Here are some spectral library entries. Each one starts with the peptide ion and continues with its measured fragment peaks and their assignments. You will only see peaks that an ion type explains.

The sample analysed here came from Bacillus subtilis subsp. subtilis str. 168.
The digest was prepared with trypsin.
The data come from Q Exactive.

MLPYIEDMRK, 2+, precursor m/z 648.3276
(1051.53,999) = y8
(217.14,505) = a2
(233.13,365) = int. PY-CO
(791.41,355) = y6
(261.12,324) = int. PY
(954.47,267) = y7
(434.26,227) = y3
(678.33,166) = y5
(129.10,101) = y1-H2O
(245.13,82) = b2
(549.28,65) = y4
(104.05,63) = imm. M
(374.21,48) = int. LPY
(136.08,41) = imm. Y
(618.28,32) = int. PYIED
(147.11,26) = y1
(517.26,15) = y8-H2O++
(660.31,12) = y5-H2O
(503.25,12) = int. PYIE
(130.09,12) = y1-NH3
(773.40,10) = y6-H2O
Certainty: 99%

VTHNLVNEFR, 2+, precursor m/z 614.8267
(110.07,999) = imm. H
(891.47,894) = y7
(175.12,424) = y1
(514.77,378) = y8++
(777.43,336) = y6
(664.35,294) = y5
(322.19,248) = y2
(565.28,213) = y4
(320.17,151) = b3-H2O
(338.18,128) = b3
(173.13,107) = a2
(120.08,95) = imm. F
Certainty: 99%

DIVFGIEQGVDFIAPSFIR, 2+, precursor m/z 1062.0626
(619.36,999) = y5
(690.39,862) = y6
(229.12,704) = b2
(328.19,452) = b3
(1221.68,433) = y11
(1065.57,398) = y9
(1478.76,390) = y13
(201.12,350) = a2
(1648.85,231) = y15
(950.55,179) = y8
(532.27,170) = b5
(175.12,146) = y1
(1349.75,135) = y12
(803.48,78) = y7
(120.08,73) = imm. F
(1591.85,73) = y14
(1332.71,73) = y12-NH3
(304.17,66) = int. VFG
Certainty: 99%

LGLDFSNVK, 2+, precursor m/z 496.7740
(879.46,999) = y8
(120.08,731) = imm. F
(709.36,620) = y6
(171.11,418) = b2
(594.32,282) = y5
(143.12,239) = a2
(147.11,192) = y1
(129.10,99) = y1-H2O
Certainty: 99%